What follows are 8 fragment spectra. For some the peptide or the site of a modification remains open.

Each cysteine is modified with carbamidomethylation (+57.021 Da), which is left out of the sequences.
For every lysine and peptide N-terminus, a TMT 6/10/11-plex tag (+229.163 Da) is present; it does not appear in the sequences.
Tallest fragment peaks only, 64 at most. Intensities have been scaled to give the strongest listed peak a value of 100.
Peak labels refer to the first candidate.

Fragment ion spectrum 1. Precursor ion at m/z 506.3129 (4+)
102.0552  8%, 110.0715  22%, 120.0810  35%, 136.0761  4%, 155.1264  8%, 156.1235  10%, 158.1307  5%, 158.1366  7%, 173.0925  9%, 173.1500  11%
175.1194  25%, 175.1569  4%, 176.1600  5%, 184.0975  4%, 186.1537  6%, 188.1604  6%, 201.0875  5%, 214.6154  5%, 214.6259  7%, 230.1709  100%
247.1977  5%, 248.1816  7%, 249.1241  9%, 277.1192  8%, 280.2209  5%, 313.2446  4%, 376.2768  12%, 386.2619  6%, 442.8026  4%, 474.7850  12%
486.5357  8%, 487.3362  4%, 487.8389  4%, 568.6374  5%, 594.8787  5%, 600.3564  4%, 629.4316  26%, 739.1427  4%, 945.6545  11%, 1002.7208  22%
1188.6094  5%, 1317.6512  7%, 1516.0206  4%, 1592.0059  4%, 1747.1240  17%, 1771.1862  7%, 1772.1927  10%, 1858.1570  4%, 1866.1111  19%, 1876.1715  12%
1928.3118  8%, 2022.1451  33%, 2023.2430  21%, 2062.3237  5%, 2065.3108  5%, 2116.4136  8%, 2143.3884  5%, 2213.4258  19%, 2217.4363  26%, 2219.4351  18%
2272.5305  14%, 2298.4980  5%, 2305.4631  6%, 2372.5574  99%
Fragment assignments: -
Possible peptides: no peptide assigned

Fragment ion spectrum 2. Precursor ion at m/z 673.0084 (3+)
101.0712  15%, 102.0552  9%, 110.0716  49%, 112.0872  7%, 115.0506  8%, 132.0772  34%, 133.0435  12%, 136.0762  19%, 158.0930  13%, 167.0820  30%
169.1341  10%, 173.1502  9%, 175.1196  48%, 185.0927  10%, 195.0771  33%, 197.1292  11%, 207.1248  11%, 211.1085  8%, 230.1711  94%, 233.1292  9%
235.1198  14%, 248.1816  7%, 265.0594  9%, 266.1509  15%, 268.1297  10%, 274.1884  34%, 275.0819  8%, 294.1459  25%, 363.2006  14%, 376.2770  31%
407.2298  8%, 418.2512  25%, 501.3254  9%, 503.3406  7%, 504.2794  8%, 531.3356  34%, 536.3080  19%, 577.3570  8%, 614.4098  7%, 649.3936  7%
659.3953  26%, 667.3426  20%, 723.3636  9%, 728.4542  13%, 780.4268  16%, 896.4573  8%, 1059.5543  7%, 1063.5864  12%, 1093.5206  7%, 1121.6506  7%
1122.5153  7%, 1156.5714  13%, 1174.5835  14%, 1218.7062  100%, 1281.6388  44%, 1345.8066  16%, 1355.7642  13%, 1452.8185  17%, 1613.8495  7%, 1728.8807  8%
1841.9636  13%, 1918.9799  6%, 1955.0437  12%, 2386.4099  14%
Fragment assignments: 110.0716 immonium H, 112.0872 immonium R-NH3, 133.0435 immonium C(cam), 230.1711 whole tag, 376.2770 y_1, 504.2794 b_2, 536.3080 y_2, 667.3426 y_3, 780.4268 y_4, 1093.5206 b_6
Possible peptides:
1) HHCRLCGSIMCK: favoured, 80%

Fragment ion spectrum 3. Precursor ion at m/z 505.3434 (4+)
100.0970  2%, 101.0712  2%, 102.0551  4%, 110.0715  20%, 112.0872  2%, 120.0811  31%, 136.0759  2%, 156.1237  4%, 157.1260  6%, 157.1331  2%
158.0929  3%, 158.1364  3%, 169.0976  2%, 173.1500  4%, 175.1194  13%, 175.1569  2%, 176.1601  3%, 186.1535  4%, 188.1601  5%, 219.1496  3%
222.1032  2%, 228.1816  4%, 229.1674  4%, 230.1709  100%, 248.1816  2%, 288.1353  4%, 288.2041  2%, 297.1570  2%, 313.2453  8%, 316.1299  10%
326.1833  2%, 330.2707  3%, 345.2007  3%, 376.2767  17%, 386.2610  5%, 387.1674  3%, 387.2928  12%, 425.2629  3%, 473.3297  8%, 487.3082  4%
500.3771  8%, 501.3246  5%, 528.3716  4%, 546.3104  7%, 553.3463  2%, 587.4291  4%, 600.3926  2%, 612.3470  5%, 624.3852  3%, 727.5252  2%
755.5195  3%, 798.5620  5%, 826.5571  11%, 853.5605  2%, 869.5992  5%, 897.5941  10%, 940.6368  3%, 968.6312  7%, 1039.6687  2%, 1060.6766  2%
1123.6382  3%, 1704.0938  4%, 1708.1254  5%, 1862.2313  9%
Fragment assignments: -
Possible peptides: not identified

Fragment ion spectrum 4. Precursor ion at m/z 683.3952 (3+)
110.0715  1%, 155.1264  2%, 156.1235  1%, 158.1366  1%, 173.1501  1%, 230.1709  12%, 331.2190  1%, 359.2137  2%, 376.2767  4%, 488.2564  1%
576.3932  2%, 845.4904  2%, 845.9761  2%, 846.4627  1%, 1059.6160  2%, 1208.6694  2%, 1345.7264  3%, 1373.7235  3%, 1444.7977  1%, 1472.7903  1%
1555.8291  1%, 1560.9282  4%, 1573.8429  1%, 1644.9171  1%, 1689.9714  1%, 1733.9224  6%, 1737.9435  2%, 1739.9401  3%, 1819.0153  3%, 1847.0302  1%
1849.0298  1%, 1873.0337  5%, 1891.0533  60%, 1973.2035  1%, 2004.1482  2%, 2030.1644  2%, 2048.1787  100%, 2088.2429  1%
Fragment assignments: -
Possible peptides: unassigned

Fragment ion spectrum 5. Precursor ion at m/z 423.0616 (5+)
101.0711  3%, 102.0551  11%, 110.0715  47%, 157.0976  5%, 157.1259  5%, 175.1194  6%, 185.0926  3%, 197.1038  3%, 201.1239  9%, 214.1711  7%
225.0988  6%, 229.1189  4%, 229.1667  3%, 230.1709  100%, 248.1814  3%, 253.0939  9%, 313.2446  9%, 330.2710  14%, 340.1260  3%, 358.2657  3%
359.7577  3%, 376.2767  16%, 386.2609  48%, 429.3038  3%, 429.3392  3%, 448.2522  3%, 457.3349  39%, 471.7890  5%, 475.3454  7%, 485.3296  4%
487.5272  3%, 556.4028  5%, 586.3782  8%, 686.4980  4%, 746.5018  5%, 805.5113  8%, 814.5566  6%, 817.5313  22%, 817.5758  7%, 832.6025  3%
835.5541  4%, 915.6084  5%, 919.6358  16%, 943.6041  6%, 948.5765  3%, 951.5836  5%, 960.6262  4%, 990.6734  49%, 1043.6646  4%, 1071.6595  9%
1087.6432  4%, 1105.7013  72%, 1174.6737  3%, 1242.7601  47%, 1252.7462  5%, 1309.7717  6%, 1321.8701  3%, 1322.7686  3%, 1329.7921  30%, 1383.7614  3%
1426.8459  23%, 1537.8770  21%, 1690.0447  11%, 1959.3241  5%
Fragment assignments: -
Possible peptides: not identified

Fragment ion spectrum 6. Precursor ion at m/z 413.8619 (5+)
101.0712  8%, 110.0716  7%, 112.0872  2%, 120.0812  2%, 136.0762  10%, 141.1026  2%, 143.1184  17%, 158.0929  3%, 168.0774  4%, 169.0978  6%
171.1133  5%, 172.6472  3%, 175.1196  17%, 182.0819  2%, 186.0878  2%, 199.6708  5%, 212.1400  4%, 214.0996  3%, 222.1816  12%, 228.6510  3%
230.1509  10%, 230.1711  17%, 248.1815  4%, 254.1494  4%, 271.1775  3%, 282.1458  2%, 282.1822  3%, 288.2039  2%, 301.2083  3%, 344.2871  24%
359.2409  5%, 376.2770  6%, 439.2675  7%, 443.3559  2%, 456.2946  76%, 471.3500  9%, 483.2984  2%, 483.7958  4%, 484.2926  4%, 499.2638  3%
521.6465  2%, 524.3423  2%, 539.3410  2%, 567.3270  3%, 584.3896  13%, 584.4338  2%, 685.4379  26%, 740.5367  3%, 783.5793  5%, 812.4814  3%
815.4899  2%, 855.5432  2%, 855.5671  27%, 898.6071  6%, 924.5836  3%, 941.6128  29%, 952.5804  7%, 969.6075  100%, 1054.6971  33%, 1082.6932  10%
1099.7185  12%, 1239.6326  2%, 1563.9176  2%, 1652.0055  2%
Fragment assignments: -
Possible peptides: none found

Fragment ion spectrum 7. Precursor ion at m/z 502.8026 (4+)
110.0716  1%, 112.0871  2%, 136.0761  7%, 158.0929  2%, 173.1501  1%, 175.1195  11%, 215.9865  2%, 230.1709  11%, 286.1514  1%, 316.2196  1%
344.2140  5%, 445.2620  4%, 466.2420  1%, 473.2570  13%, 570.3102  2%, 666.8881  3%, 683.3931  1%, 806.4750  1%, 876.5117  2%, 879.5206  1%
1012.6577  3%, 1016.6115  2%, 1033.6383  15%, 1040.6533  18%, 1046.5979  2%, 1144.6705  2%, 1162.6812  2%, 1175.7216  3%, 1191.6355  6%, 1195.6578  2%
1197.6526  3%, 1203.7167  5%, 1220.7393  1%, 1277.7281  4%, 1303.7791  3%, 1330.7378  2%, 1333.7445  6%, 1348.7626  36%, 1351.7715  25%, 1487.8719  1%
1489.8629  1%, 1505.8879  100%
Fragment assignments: -
Possible peptides: no peptide assigned

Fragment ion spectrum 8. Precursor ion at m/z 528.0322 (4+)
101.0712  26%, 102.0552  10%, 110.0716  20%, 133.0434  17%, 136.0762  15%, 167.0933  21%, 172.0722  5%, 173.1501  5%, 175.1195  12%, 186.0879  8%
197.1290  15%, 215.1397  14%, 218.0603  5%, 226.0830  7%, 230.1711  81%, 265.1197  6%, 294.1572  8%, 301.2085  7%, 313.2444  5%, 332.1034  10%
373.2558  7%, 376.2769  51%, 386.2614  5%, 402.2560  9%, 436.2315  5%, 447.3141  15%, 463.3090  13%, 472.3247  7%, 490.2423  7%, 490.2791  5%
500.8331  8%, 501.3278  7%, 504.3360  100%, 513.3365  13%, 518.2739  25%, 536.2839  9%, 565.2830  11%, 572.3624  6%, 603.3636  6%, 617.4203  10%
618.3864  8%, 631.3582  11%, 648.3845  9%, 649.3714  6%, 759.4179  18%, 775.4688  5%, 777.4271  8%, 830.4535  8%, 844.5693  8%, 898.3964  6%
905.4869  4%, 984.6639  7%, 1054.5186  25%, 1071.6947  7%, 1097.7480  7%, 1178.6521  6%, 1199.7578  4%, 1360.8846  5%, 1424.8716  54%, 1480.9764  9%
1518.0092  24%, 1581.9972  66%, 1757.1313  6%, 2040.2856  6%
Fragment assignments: -
Possible peptides: unidentified

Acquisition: Species sampled: Homo sapiens. Protease used: trypsin. Acquisition instrument: Q Exactive HF-X. Fragment peaks have been charge-reduced to 1+ wherever their charge could be determined.